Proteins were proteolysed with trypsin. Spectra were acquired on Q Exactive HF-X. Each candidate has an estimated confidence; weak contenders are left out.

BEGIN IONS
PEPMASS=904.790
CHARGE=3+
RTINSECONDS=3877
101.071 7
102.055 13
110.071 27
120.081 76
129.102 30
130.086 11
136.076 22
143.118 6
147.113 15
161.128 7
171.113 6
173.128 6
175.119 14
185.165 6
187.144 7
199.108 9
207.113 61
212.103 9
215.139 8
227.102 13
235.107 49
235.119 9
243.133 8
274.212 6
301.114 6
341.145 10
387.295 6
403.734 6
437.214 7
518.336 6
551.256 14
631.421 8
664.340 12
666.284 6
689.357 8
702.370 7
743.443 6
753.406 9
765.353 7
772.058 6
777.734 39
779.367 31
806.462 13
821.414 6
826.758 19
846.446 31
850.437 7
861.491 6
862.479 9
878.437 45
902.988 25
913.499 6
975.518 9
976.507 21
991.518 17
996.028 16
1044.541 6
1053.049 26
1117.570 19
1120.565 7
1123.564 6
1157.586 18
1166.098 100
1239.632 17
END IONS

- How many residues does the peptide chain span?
  21 residues in total.

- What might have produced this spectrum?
  SFFPENWLWKVEEVDRFSQLR (confidence 99%)

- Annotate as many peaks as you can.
  immonium Q 101.071, immonium E 102.055, immonium F 120.081, y1 175.119, internal-PE-28 199.108, a2 207.113, internal-PE 227.102, b2 235.107, internal-PEN 341.145, y6^2 403.734, y11^2 689.357, y12^2 753.406, y18^3 777.734, y6 806.462, y19^3 826.758, y13^2 846.446, y14^2 902.988, y15^2 996.028, y16-17^2 1044.541, y16^2 1053.049, y17^2 1117.570, y18-17^2 1157.586, y18^2 1166.098, y19^2 1239.632